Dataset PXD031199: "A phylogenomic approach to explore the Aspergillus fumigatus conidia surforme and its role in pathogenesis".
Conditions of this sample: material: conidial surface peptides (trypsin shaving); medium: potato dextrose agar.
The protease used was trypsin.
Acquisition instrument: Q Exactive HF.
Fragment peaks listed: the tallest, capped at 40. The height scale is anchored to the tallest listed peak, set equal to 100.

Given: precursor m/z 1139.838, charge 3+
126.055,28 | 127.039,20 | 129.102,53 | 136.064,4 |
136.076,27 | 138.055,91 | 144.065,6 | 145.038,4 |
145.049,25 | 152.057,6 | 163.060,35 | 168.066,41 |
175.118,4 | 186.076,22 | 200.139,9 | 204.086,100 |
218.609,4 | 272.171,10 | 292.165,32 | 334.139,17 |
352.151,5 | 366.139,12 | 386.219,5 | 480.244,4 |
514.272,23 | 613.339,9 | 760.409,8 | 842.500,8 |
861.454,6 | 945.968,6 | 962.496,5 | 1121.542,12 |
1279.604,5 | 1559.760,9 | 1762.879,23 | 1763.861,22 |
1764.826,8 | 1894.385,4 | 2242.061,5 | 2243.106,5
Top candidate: no reliable match
Neutral mass: 3416.492 Da